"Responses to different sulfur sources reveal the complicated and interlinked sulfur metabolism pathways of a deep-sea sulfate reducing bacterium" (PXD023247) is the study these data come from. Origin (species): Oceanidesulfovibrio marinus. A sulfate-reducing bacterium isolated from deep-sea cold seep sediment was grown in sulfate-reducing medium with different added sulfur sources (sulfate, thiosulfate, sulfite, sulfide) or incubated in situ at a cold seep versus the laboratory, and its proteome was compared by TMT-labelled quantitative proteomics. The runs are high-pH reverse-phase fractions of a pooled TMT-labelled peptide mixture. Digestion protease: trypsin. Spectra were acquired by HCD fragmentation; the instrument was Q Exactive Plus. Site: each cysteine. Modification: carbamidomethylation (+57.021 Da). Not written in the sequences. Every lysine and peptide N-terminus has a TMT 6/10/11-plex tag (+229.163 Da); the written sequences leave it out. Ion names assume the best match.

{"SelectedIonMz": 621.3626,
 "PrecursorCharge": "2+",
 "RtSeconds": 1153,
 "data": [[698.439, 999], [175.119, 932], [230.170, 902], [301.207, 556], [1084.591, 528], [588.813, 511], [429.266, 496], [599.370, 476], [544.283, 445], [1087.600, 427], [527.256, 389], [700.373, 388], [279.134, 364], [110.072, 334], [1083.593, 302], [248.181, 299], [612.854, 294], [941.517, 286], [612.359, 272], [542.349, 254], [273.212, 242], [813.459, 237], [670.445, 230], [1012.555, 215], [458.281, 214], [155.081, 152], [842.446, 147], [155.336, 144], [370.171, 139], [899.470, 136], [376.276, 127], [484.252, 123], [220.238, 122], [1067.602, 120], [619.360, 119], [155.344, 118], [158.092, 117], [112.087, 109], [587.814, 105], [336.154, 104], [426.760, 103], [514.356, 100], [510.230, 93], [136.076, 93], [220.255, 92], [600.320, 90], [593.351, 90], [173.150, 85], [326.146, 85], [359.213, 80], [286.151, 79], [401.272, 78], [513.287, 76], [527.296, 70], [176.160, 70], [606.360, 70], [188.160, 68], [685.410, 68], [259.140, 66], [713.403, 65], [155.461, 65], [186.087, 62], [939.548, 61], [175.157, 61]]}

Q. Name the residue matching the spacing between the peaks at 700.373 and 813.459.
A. Spacing 113.086 -> leucine or isoleucine (L/I), residue mass 113.084.

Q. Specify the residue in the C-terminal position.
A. That is arginine (R).

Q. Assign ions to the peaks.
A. [(175.119, "y1"), (544.283, "y5"), (700.373, "y7"), (813.459, "y8"), (941.517, "y9"), (301.207, "b1"), (429.266, "b2"), (542.349, "b3"), (599.370, "b4"), (698.439, "b5"), (939.548, "b8"), (1067.602, "b9"), (158.092, "y1-NH3"), (286.151, "y2-NH3"), (527.256, "y5-NH3"), (273.212, "a1"), (401.272, "a2"), (514.356, "a3"), (670.445, "a5"), (612.359, "parent-H2O²⁺"), (612.854, "parent-NH3²⁺"), (186.087, "int(GQ)"), (370.171, "int(PSGQ)"), (112.087, "imm R-NH3"), (230.170, "whole tag")]

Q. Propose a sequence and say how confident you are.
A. {"AQLGVPSGQR": "firm, 99%"}

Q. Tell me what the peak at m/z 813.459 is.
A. The peak at m/z 813.459 comes from y8, that is, the last 8 residues (LGVPSGQR), charge 1+.

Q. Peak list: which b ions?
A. b1, b2, b3, b4, b5, b8 and b9.

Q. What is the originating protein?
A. Cytidine deaminase (DQK91_14840, A0A6P1ZHK3), residues 61 to 70.

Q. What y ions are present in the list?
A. y1, y5, y7, y8 and y9.